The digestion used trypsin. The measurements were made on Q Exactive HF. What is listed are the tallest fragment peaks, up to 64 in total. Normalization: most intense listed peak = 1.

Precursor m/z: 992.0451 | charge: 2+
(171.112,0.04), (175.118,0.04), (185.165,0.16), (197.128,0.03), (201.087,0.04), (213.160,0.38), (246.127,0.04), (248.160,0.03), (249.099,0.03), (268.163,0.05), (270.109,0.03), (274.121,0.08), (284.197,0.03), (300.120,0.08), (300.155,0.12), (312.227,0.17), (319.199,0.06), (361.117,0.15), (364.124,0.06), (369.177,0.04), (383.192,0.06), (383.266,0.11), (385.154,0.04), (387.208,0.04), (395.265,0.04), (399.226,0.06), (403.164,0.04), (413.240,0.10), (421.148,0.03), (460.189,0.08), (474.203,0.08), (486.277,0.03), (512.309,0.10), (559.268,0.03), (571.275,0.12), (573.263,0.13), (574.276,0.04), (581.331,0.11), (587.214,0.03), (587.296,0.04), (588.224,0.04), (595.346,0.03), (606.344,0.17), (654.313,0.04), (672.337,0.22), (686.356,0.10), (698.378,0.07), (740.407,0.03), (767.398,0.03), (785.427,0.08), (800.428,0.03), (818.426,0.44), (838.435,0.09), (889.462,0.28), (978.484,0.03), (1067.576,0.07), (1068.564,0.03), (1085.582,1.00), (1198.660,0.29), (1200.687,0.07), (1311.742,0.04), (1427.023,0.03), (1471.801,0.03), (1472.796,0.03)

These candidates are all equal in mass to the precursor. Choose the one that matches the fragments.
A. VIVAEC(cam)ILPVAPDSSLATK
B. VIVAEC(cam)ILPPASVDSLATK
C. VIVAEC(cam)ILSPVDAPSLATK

A

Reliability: 99%
Labelled peaks: int. VA (171.11), a2 (185.17), int. PV (197.13), int. AE (201.09), b2 (213.16), int. C(cam)I-CO (246.13), y2 (248.16), int. PVA (268.16), int. C(cam)I (274.12), int. IVA (284.20), int. PDS (300.12), int. VAE (300.16), b3 (312.23), y3 (319.20), int. AEC(cam) (361.12), int. VAPD (383.19), b4 (383.27), int. EC(cam)I-H2O (385.15), int. C(cam)IL (387.21), int. EC(cam)I (403.16), int. IVAE (413.24), int. VAEC(cam) (460.19), int. AEC(cam)I (474.20), b5 (512.31), int. PDSSLA (571.28), y6 (606.34), b6 (672.34), b7 (785.43), y8 (818.43), y9 (889.46), y11-H2O (1067.58), y11-NH3 (1068.56), y11 (1085.58), y12 (1198.66), y13 (1311.74), y14 (1471.80), y14 M+1 (1472.80)